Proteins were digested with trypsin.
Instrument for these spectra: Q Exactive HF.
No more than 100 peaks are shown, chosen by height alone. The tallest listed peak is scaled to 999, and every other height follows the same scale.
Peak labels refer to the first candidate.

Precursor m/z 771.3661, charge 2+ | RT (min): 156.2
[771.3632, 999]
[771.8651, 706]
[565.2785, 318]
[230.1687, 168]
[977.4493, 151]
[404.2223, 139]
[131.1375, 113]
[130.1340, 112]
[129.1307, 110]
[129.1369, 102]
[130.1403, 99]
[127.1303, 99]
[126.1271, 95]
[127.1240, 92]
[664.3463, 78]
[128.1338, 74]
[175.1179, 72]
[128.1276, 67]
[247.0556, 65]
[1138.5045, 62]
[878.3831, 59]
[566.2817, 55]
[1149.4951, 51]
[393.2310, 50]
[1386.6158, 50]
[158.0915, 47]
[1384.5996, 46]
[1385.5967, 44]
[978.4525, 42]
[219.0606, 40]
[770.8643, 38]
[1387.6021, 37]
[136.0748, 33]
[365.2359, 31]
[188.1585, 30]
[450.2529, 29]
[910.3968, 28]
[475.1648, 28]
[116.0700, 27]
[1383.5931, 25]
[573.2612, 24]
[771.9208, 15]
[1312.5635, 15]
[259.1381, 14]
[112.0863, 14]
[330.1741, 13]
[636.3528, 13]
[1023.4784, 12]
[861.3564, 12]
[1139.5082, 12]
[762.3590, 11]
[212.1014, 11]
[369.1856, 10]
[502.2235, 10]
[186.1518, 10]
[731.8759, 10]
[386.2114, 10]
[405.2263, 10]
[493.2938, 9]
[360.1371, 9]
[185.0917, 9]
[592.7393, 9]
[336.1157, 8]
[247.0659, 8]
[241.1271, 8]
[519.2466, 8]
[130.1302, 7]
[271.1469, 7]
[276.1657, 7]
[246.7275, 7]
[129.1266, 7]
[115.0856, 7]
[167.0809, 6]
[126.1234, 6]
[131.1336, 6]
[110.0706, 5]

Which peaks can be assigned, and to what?
112.0863,imm. R-NH3
126.1234,tag reporter
126.1271,tag reporter
127.1240,tag reporter
127.1303,tag reporter
128.1276,tag reporter
128.1338,tag reporter
129.1266,tag reporter
129.1307,tag reporter
129.1369,tag reporter
130.1302,tag reporter
130.1340,tag reporter
130.1403,tag reporter
131.1336,tag reporter
131.1375,tag reporter
136.0748,imm. Y
158.0915,y1-NH3
175.1179,y1
219.0606,internal PC(+45.99)-CO
230.1687,tag ion
247.0556,internal PC(+45.99)
259.1381,y2-NH3
276.1657,y2
360.1371,internal PC(+45.99)L
365.2359,a1
386.2114,y3-H2O
393.2310,b1
404.2223,y3
405.2263,y3 iso1
450.2529,b2
475.1648,internal PC(+45.99)LD
502.2235,y4-NH3
519.2466,y4
565.2785,b3
566.2817,b3 iso1
636.3528,a4
664.3463,b4
762.3590,precursor-H2O++
771.3632,precursor++
771.8651,precursor++ iso1
861.3564,y7-NH3
878.3831,y7
910.3968,b6
977.4493,y8
978.4525,y8 iso1
1023.4784,b7
1138.5045,b8
1139.5082,b8 iso1
1149.4951,y10

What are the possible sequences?
1) (+229.16)-YGDVPC(+45.99)LDQTR (very strong, 99%)